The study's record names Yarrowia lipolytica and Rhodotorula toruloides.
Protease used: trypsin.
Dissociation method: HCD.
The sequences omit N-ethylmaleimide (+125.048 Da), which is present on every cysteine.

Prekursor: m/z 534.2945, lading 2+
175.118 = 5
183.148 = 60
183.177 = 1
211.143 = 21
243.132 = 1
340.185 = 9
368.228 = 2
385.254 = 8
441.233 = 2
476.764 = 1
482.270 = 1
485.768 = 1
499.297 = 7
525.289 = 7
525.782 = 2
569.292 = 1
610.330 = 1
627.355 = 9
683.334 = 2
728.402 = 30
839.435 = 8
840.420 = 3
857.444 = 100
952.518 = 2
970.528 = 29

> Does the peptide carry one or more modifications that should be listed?
No modification to report.

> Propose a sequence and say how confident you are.
PIETQNPIR
ID confidence: 99%

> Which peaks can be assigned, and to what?
175.12 y1 | 385.25 y3 | 499.30 y4 | 627.36 y5 | 728.40 y6 | 857.44 y7 | 970.53 y8 | 485.77 y8++ | 211.14 b2 | 340.19 b3 | 441.23 b4 | 569.29 b5 | 683.33 b6 | 368.23 y3-NH3 | 482.27 y4-NH3 | 610.33 y5-NH3 | 839.44 y7-H2O | 840.42 y7-NH3 | 952.52 y8-H2O | 476.76 y8-H2O++ | 183.15 a2 | 525.29 parent-H2O++ | 525.78 parent-NH3++ | 243.13 internal IE

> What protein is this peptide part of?
Glucose-6-phosphate isomerase (FGENESH: predicted gene_10.249, A0A0K3CQR7, Rhodotorula toruloides), residues 433 to 441; it is shared, with other genes numbering 2.

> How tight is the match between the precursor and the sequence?
Computed m/z 534.2958, giving -2.5 ppm error.

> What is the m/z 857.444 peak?
The ion observed at m/z 857.444 is y7. It represents the last 7 residues (ETQNPIR), charge 1+.